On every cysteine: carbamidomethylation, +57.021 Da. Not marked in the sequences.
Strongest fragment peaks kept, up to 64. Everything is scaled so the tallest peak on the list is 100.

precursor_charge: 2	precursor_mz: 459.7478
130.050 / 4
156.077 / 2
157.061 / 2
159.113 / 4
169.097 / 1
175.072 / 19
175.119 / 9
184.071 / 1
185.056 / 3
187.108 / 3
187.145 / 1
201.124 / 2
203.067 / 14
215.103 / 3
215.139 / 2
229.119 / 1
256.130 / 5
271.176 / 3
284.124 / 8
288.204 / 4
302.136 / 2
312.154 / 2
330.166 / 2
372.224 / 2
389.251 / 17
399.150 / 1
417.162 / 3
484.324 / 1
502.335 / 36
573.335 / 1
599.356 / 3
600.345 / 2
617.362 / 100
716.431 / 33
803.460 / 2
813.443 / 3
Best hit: DSVDLTIR, 0.99
Formula: C38H67N11O15; Explained intensity: 93%; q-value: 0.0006; Taxon: Trichoplusia ni
Fragment matches: 159.113 int. SV-CO, 169.097 int. SV-H2O, 175.072 a2, 175.119 y1, 185.056 b2-H2O, 187.108 int. SV, 187.145 int. LT-CO, 201.124 int. DL-CO, 203.067 b2, 215.103 int. VD, 215.139 int. LT, 229.119 int. DL, 271.176 y2-NH3, 284.124 b3-H2O, 288.204 y2, 302.136 b3, 312.154 int. DLT-H2O, 330.166 int. DLT, 372.224 y3-NH3, 389.251 y3, 399.150 b4-H2O, 417.162 b4, 484.324 y4-H2O, 502.335 y4, 599.356 y5-H2O, 617.362 y5, 716.431 y6, 803.460 y7

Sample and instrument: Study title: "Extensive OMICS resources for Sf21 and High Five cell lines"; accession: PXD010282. Organisms in this study: Spodoptera frugiperda and Trichoplusia ni. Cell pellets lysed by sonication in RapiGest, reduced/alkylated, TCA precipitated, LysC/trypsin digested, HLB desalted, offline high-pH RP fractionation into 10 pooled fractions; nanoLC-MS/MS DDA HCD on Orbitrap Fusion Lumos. The sample: strain: High Five; material: cells; extract: tryptic peptides, high pH reversed-phase prefractionated; method: MaxQuant Andromeda peak list, HCD FTMS. The proteins had been digested by trypsin. The peak lists were processed by MaxQuant, which moves fragments of known charge to their 1+ m/z.